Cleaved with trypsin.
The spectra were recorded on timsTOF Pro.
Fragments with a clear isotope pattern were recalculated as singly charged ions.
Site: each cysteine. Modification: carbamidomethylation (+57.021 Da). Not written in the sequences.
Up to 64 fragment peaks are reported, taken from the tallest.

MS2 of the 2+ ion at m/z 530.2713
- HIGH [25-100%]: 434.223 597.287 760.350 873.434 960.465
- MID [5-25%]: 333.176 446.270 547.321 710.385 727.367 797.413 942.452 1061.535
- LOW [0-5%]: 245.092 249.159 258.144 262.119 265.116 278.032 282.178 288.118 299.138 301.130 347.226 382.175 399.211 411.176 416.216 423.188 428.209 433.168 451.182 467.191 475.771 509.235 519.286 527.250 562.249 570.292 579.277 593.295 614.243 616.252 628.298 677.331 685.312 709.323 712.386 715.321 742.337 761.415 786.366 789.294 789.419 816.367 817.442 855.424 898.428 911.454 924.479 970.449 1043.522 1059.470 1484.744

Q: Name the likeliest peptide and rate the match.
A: {"VSLYYTGEK": "99%"}

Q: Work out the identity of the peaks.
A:
333.176 y3 +GEK
434.223 y4 +T
597.287 y5 +Y
760.350 y6 +Y
873.434 y7 +L
960.465 y8 +S
727.367 b6
258.144 y2-H2O
416.216 y4-H2O
579.277 y5-H2O
742.337 y6-H2O
855.424 y7-H2O
942.452 y8-H2O
282.178 b3-H2O
265.116 int(YT)
288.118 int(TGE)
451.182 int(YTGE)
527.250 int(SLYY)

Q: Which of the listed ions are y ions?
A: y3, y4, y5, y6, y7 and y8.